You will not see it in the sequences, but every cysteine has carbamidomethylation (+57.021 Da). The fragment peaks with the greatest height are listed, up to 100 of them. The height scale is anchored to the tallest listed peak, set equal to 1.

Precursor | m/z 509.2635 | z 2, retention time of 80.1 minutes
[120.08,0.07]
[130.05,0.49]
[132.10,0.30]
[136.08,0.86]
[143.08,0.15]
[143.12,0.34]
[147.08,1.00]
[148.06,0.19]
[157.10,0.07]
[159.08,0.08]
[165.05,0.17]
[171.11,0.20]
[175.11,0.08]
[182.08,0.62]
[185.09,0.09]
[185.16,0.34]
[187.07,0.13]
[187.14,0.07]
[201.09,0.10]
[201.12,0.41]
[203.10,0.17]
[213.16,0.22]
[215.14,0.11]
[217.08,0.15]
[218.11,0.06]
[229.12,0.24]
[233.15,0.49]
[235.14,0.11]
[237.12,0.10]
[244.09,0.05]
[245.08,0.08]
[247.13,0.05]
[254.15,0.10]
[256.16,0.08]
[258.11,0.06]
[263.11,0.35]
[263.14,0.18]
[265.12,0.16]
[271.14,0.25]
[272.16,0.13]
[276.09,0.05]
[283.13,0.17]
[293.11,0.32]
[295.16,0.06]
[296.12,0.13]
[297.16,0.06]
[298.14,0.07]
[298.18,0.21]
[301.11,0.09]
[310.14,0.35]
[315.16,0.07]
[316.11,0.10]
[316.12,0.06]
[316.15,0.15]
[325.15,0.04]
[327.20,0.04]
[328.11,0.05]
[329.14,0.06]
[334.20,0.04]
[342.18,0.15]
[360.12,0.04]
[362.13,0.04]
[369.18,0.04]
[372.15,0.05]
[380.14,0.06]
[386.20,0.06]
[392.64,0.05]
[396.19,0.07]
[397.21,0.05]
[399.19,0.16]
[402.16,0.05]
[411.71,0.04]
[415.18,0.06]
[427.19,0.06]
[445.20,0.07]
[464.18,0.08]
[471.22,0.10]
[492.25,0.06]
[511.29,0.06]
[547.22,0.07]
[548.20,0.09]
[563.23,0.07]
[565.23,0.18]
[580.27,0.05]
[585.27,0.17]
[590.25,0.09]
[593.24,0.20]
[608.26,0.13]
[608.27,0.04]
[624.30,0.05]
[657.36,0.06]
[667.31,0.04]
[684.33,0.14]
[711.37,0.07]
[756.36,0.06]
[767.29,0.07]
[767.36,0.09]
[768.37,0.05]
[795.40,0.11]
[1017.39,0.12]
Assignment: AAQAEGGVTTL, probable
Molecular formula: C42H72N12O17
Mass error: -1.4 ppm
Backbone bonds with an ion: 8 of 10
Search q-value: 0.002
Protein match: Cell division protein FtsZ (ftsZ, A0A0V8RRM9)
Termini: one end was not made by the enzyme
Peak annotations: y(2) = 233.15 | y(1) = 132.10 | b(3) = 271.14 | b(7) = 585.27 | b(4) = 342.18 | b(2) = 143.08 | b(8) = 684.33 | y(2)-H2O = 215.14 | b(5) = 471.22 | b(8)-NH3 = 667.31 | y(3) = 334.20 | b(4)-NH3 = 325.15

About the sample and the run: Organism: Schaalia odontolytica. Cells grown 24 h in BHI; SDS boiling, freeze-thaw and washes to purify cell walls; mutanolysin release of cell wall proteins; FASP trypsin digestion; C18 cleanup; nanoLC-MS/MS on Orbitrap Fusion. Conditions of this sample: material: cell wall; medium: brain heart infusion (BHI) broth; time: 24 h growth; extract: mutanolysin-released cell wall proteins. Digestion of the proteins employed trypsin. Which instrument? Orbitrap Fusion.